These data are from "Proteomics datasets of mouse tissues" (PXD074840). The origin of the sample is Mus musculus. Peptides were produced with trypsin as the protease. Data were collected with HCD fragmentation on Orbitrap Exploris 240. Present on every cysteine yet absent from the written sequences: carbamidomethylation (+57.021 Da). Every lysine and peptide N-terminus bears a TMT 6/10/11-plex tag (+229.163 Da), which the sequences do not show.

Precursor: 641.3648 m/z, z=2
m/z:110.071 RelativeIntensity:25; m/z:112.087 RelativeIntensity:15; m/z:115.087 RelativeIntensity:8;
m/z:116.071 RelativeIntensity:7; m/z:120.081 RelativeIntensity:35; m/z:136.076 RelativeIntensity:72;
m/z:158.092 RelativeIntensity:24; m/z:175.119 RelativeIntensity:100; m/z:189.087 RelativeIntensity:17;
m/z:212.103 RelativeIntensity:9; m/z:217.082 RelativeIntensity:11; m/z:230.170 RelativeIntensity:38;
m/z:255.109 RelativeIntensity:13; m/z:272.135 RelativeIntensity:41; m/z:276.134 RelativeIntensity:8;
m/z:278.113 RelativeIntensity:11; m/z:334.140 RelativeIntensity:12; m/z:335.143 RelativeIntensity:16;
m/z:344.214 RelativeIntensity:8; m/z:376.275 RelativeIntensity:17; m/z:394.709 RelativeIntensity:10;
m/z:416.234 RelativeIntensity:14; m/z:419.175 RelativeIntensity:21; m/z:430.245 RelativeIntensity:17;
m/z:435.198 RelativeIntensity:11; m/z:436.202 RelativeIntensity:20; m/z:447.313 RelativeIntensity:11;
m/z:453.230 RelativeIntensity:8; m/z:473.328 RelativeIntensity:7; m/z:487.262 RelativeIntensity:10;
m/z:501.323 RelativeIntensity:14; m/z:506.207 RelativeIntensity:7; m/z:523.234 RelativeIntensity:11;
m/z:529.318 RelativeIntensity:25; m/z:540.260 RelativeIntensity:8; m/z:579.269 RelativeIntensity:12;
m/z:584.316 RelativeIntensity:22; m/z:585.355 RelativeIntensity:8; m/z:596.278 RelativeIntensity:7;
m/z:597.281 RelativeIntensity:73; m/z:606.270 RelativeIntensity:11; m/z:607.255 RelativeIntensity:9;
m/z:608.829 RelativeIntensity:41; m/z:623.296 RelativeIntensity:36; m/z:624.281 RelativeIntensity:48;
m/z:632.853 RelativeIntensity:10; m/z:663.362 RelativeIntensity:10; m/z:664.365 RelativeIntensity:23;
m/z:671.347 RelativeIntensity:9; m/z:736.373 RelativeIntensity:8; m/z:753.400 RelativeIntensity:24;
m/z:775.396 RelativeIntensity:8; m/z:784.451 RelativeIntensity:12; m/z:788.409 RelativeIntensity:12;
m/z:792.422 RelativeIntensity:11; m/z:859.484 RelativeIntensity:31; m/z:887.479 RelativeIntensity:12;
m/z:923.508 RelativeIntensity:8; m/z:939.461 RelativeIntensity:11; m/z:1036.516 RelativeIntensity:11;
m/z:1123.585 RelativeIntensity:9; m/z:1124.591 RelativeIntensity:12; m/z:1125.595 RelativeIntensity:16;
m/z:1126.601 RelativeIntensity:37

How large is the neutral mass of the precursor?
The expression (m/z − 1.00728) × 2 evaluates to 1280.715 Da.

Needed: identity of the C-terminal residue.
The residue is arginine (R).

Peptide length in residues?
Residue count: 9.

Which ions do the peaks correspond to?
mz,ion
175.119,y1+
230.170,tag ion
110.071,H immonium
158.092,y1-NH3+
112.087,R-NH3 immonium
784.451,b5+
632.853,parent-NH3++
344.214,b1+
585.355,b3+

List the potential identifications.
NLQAQVSHR
Posterior probability: 0.98